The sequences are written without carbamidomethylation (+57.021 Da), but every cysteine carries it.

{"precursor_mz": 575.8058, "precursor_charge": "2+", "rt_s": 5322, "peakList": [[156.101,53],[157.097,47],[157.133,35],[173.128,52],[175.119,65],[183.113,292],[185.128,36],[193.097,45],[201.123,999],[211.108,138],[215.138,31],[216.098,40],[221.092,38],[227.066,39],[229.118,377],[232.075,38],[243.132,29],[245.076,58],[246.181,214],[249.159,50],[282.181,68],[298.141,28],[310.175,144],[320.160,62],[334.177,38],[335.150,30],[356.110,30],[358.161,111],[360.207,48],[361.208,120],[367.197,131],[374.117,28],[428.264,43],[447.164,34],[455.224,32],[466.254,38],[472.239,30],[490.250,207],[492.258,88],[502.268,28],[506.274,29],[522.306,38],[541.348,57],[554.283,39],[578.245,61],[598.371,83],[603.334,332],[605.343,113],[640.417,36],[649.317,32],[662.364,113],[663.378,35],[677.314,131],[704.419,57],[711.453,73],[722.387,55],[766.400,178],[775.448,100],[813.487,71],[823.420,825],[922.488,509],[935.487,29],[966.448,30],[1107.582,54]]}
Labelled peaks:
- 201.12: a2
- 823.42: y7
- 922.49: y8
- 229.12: b2
- 603.33: y5
- 246.18: y2
- 490.25: y4
- 766.40: y6
- 310.18: b3-H2O
- 211.11: b2-H2O
- 367.20: b4-H2O
- 361.21: y3
- 358.16: int. IED
- 320.16: int. VGY
- 245.08: int. ED
- 157.10: int. VG
- 193.10: int. GY-CO
- 227.07: int. ED-H2O
- 221.09: int. GY
- 334.18: int. GYI
- 215.14: int. IE-CO
- 472.24: y4-H2O
- 243.13: int. IE
Candidate peptides:
1. EVVGYIEDVK (confidence 0.99)
Explained intensity: 66%
Bonds covered: 7 of 9
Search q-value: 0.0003
Protein match: Ribosome maturation factor RimP (rimP, O66619)
Observed mass: 1149.597 Da
Residues the ladder does not order: E1-V2, V9-K10

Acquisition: Species sampled: Aquifex aeolicus. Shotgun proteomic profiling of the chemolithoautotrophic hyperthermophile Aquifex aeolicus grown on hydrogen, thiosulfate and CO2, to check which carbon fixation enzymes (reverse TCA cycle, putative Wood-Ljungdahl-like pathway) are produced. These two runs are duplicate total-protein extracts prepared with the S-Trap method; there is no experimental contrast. Recorded for this sample: strain: VF5; material: cells; medium: SME mineral medium with thiosulfate under H2/CO2; time: late exponential phase; extract: total protein extract (5% SDS), S-Trap digestion. Enzyme: trypsin. Fragmentation: HCD; instrument: Q Exactive.